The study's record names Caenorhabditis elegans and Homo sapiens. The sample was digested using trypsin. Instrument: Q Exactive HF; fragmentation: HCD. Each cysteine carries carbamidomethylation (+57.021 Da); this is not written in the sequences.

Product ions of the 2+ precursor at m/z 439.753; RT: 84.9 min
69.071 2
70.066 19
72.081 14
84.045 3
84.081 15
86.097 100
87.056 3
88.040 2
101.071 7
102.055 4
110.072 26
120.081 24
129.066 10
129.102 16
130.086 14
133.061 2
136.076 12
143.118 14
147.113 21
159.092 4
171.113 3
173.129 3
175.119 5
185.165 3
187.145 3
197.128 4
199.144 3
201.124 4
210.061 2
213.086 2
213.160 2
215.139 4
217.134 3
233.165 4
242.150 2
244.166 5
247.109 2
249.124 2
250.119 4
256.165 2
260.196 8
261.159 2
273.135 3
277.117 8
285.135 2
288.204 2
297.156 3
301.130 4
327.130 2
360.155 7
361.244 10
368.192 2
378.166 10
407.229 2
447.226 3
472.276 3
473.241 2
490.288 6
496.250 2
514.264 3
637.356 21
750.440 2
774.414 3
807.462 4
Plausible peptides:
- AGIFETIK | 99%
Mods: none
Formula: C41H67N9O12
Monoisotopic mass: 877.4909 Da
Explained intensity: 68%
Bond coverage: 7 of 7
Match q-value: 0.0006
Protein: UDP-glucuronosyltransferase (ugt-26, H2KYQ0)
Protein positions: 323-330
Precursor neutral mass: 877.491 Da
Order not shown by the fragments: none
What each peak is: immonium E-H2O (84.05) | immonium K-NH3 (84.08) | immonium L/I (86.10) | a2+ (101.07) | immonium E (102.06) | immonium F (120.08) | b2+ (129.07) | y1-H2O+ (129.10) | y1-NH3+ (130.09) | internal GI-CO (143.12) | y1+ (147.11) | internal GI (171.11) | internal TI-CO (187.15) | internal TI-H2O (197.13) | internal TI (215.14) | internal IF-CO (233.17) | b3+ (242.15) | internal FE-CO (249.12) | y2+ (260.20) | internal IF (261.16) | internal FE (277.12) | internal FET-H2O (360.16) | y3+ (361.24) | internal FET (378.17) | internal GIFE (447.23) | y4-H2O+ (472.28) | y4+ (490.29) | y5+ (637.36) | y6+ (750.44) | y7+ (807.46)